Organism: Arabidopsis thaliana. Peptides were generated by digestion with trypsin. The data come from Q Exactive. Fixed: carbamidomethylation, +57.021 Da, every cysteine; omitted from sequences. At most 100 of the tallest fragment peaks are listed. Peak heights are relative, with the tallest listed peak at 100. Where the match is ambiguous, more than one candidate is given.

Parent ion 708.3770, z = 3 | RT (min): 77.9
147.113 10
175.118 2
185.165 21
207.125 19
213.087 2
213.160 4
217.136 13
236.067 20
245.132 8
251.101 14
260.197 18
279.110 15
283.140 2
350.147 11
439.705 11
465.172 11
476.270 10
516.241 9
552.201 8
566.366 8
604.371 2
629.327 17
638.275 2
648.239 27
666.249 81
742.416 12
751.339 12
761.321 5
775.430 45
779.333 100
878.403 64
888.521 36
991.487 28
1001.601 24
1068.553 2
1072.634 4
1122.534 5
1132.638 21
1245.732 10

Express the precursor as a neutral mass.
Neutral mass = 3 × (m/z − 1.00728) = 2122.109 Da.

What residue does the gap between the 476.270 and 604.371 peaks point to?
For a gap of 128.101, the match is lysine (K), with residue mass 128.095.

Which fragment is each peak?
147.113 -> y1 +K, 260.197 -> y2 +L, 476.270 -> y4 +TD, 604.371 -> y5 +K, 775.430 -> y7 +GN, 888.521 -> y8 +I, 1001.601 -> y9 +L, 1132.638 -> y10 +M, 1245.732 -> y11 +I, 279.110 -> b2 +[+26.0157]-DH, 350.147 -> b3 +A, 465.172 -> b4 +D, 552.201 -> b5 +S, 666.249 -> b6 +N, 779.333 -> b7 +I, 878.403 -> b8 +V, 439.705 -> b8 2+, 991.487 -> b9 +I, 1122.534 -> b10 +M, 648.239 -> b6-H2O, 761.321 -> b7-H2O, 751.339 -> a7, 185.165 -> internal IV-CO, 213.160 -> internal IV, 217.136 -> internal IM-CO, 245.132 -> internal IM

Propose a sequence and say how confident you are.
[+26.0157]-DHADSNIVIMLIGNKTDLK, 90%

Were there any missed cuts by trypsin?
The sequence shows 1: after K15.